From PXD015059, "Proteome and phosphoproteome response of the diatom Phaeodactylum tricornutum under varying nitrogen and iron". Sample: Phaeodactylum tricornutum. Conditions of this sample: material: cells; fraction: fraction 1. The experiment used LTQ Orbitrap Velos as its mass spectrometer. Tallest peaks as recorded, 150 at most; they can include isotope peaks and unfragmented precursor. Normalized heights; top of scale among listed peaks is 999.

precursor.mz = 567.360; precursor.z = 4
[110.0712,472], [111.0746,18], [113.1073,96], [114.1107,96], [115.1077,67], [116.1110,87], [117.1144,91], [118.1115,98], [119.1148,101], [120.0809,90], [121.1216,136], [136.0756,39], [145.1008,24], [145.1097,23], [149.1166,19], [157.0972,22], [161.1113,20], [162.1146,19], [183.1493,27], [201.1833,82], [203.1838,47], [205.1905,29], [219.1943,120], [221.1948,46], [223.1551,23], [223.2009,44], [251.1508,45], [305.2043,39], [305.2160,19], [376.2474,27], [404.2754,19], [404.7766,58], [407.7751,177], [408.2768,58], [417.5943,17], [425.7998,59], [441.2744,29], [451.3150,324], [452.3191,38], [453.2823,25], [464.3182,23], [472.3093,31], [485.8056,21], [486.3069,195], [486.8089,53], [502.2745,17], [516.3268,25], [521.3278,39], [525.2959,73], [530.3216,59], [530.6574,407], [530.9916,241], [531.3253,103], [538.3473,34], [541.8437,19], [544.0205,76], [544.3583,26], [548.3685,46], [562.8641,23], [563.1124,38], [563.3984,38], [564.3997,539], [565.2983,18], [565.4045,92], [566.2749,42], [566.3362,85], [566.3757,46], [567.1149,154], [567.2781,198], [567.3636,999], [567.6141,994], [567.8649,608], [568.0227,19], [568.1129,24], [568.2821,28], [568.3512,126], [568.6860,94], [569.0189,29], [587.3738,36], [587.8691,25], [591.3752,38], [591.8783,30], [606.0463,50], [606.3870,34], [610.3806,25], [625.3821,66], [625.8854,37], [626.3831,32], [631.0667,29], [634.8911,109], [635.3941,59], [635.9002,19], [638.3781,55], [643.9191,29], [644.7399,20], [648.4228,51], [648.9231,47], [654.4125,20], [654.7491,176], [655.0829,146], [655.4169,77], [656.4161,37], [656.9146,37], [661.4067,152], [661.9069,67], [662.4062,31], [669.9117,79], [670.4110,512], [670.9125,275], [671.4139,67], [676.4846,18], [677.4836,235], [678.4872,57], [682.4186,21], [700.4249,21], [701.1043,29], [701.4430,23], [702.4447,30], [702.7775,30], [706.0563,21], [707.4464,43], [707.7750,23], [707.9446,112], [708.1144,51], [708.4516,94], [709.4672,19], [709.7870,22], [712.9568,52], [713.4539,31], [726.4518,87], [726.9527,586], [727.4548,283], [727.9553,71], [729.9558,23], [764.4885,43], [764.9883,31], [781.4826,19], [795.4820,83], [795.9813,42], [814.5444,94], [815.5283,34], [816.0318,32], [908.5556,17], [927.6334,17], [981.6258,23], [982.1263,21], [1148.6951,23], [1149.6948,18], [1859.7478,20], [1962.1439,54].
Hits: {"[iTRAQ8plex]-AK[iTRAQ8plex]YPLSAIHILK[iTRAQ8plex]": "99%"}
Molecular formula: C86[13C]21H180N25[15N]3O24
Theoretical neutral mass: 2265.4341 Da
Bond coverage: 10 of 11
Precursor neutral mass: 2265.411 Da
Stretches of unproven order: P4-L5
Fragment assignments:
mz,ion
451.32,y(1)+
564.40,y(2)+
677.48,y(3)+
814.54,y(4)+
407.78,y(4)++
927.63,y(5)+
464.32,y(5)++
648.42,y(9)++
729.96,y(10)++
631.07,y(11)+++
376.25,b(1)+
404.78,b(2)++
486.31,b(3)++
591.38,b(5)++
634.89,b(6)++
670.41,b(7)++
726.95,b(8)++
795.48,b(9)++
530.66,b(9)+++
908.56,b(11)++
606.05,b(11)+++
981.63,y(6)-NH3+
661.41,b(7)-H2O++
562.86,prec-H2O++++
563.11,prec-NH3++++
567.36,prec++++
223.16,internal IH-CO
251.15,internal IH
110.07,imm(H)
136.08,imm(Y)
305.22,intact tag
113.11,reporter ion
114.11,reporter ion
115.11,reporter ion
116.11,reporter ion
117.11,reporter ion
118.11,reporter ion
119.11,reporter ion
121.12,reporter ion
111.07,imm(H) 13C
408.28,y(4)++ 13C
452.32,y(1)+ 13C
486.81,b(3)++ 13C
530.99,b(9)+++ 13C
531.33,b(9)+++ 13C2
565.40,y(2)+ 13C
567.61,prec++++ 13C
567.86,prec++++ 13C2
568.11,prec++++ 13C3
591.88,b(5)++ 13C
606.39,b(11)+++ 13C
635.39,b(6)++ 13C
635.90,b(6)++ 13C2
648.92,y(9)++ 13C
661.91,b(7)-H2O++ 13C
662.41,b(7)-H2O++ 13C2
670.91,b(7)++ 13C
671.41,b(7)++ 13C2
678.49,y(3)+ 13C
727.45,b(8)++ 13C
727.96,b(8)++ 13C2
795.98,b(9)++ 13C